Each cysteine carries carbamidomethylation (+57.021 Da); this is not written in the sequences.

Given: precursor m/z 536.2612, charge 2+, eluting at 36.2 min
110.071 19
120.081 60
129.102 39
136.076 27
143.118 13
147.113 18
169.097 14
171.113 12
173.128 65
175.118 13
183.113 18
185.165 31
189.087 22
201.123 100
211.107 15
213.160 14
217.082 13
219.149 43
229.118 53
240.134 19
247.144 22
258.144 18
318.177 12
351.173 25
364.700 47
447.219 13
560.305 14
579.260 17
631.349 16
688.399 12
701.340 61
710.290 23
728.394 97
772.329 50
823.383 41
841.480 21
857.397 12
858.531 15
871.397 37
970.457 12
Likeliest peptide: SLVSSYEMR (probable)
Elemental formula: C45H74N12O16S | Monoisotopic mass: 1070.5066 Da | Error: +1.1 ppm | Explained intensity: 26% | Bonds covered: 3 of 8 | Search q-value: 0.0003 | Organism: Mus musculus
Matched peaks: 136.076 is immonium Y | 173.128 is a(2) | 175.118 is y(1) | 183.113 is b(2)-H2O | 201.123 is b(2) | 772.329 is y(6) | 871.397 is y(7)
Probable second peptide in the scan: EVLPALEGNK, charge 2, m/z 535.30; its peaks: 147.113 is y(1) | 229.118 is b(2) | 318.177 is y(3) | 447.219 is y(4) | 560.305 is y(5) | 728.394 is y(7) | 841.480 is y(8)

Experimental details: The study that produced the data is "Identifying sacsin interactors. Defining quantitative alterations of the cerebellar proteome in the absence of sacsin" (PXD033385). The study's record names Homo sapiens and Mus musculus. Proteins were cut into peptides with trypsin. Fragmented by HCD.